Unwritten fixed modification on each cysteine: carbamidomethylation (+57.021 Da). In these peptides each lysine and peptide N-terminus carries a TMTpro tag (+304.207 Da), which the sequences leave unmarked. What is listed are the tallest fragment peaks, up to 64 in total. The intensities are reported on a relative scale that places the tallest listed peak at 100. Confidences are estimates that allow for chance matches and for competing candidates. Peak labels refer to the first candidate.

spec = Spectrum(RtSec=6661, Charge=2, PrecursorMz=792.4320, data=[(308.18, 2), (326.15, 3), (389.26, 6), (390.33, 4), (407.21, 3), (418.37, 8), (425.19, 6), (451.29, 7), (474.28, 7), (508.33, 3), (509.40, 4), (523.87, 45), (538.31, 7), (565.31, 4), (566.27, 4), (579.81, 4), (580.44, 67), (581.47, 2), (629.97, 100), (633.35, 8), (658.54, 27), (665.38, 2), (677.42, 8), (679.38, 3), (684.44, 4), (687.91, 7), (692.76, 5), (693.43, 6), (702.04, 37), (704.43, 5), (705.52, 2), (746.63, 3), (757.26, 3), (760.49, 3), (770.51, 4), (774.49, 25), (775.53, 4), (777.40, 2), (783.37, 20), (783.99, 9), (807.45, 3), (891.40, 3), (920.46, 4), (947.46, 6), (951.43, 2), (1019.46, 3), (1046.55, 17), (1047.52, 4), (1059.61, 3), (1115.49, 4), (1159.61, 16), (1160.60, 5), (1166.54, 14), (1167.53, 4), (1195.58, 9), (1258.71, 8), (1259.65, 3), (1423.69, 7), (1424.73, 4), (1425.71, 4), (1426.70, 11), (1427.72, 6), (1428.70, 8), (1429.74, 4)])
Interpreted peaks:
  389.26 y(3)
  777.40 y(6)
  891.40 y(7)
  1019.46 y(8)
  1166.54 y(9)
  418.37 b(1)
  565.31 b(2)
  693.43 b(3)
  807.45 b(4)
  920.46 b(5)
  1195.58 b(7)
  665.38 a(3)
  783.37 parent-H2O(2+)
  1167.53 y(9) 13C
Proposed peptides:
  IFQNLCDITR - very likely, 90%
Theoretical neutral mass: 1582.8462 Da | Share of listed intensity explained: 14% | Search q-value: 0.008 | From protein: Fanconi anemia group I protein (FANCI, Q9NVI1) | Residues: 870-879 | Order taken from the database: C6-D7, I8-R10

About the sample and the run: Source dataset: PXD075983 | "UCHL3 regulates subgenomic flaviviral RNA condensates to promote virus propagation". The sample comes from Homo sapiens. The protease used was trypsin. Note that the data were acquired on Q Exactive HF with CID fragmentation. The fragment scans are low resolution (about ±0.5 m/z).